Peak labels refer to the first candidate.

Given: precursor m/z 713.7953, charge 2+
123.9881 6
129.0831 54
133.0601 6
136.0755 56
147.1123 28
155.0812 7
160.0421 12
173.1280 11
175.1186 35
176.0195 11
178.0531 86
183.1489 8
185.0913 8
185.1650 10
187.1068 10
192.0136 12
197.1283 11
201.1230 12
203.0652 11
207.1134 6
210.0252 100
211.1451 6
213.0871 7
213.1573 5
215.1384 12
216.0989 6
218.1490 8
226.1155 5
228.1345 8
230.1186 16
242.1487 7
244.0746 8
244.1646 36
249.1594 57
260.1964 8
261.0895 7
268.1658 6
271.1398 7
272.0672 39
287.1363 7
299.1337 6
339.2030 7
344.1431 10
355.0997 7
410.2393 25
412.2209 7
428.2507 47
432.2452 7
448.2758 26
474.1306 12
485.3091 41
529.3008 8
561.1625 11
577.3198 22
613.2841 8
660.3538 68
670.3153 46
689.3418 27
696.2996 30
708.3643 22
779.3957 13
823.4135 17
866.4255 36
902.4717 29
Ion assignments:
147.1123  y1 +K
448.2758  y4 +SLT
577.3198  y5 +E
708.3643  y6 +M
779.3957  y7 +A
866.4255  y8 +S
272.0672  b2 +[-17.0265]-QC[+57.0215]
474.1306  b4 +SD
561.1625  b5 +S
244.0746  a2
Call: [-17.0265]-QC[+57.0215]SDSSAMESLTK
ID confidence: firm
PTMs: cyclisation to pyroglutamate on the N-terminus and carbamidomethylation on C2
Elemental formula: C55H91N15O25S2
Theoretical neutral mass: 1425.5752 Da
Error: +0.6 ppm
Intensity explained: 17%
Protein's organism: Homo sapiens
Residues the ladder does not order: Q1-C2, S3-D4, S10-T12

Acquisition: The analysed material came from Homo sapiens. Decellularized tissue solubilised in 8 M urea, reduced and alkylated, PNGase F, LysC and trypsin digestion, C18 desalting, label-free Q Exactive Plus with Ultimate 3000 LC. The protease here was trypsin.